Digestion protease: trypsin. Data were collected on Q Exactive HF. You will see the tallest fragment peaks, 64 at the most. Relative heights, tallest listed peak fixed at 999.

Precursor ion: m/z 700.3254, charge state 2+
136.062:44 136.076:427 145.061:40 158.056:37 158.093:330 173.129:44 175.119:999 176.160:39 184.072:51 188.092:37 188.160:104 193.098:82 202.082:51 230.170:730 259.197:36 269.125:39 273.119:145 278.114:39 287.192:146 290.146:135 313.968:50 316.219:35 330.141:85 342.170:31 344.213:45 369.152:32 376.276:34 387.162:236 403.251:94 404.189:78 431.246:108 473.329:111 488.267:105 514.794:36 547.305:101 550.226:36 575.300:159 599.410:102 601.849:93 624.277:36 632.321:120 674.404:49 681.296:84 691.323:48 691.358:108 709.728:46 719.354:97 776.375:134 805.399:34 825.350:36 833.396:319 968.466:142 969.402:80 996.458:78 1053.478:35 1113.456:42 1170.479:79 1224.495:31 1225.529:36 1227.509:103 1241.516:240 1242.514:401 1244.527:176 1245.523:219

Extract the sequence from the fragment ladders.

With a charge of 2+, the precursor at m/z 700.3254 amounts to 1398.636 Da as a neutral molecule.

y ions, from the C-terminus, starting at water plus a proton (19.018):
y1 175.119: +156.101 = R
y2 290.146: +115.027 = D
y(n) 404.189: +114.043 = a mass that would fit N, or G + G
y(n) 624.277: +220.088 = a gap consistent with G + Y
y(n) 681.296: +57.019 = G
y(n) 825.350: +144.054 = a gap consistent with G + S
y(n) 969.402: +144.052 = a gap consistent with G + S
y(n) 1113.456: +144.054 = a gap consistent with G + S
Going from the last y ion to the whole peptide (MH+): 286.19 = G with the terminal +229.16

b series | from N-terminus | start H+ (1.007):
b1 287.192: +286.185 = G with the terminal +229.16
b2 344.213: +57.021 = G
b3 431.246: +87.033 = S
b4 488.267: +57.021 = G
b5 575.300: +87.033 = S
b6 632.321: +57.021 = G
b7 719.354: +87.033 = S
b8 776.375: +57.021 = G
b9 833.396: +57.021 = G
b10 996.458: +163.062 = Y
b11 1053.478: +57.020 = G
b13 1225.529: +172.051 = a gap consistent with D + G
Beyond the last b ion, up to the whole peptide (MH+, less water): 156.10 = R

Between the cleavages of b 1053.478 and y 290.146, by the precursor mass: 57.03 = G

It matches [TMT6plex]-GGSGSGSGGYGGDR, which is 1398.633 Da by calculation.

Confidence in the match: 99%
Fragment ions:
175.12  y1
230.17  intact tag
136.08  imm(Y)
158.09  y1-NH3
833.40  b9
387.16  y4-NH3
575.30  b5
287.19  b1
273.12  y2-NH3
968.47  a10
290.15  y2
776.38  b8
632.32  b6
431.25  b3
691.36  a7
488.27  b4
547.31  a5
719.35  b7
403.25  a3
330.14  y3-NH3
681.30  y7
969.40  y11
996.46  b10
404.19  y4
202.08  int. GSG
184.07  int. GSG-H2O
691.32  parent-H2O++
344.21  b2
1113.46  y13
145.06  int. GS
278.11  int. GGY
550.23  y5-NH3
259.20  a1
1225.53  b13
624.28  y6
825.35  y9
316.22  a2
1053.48  b11
805.40  a9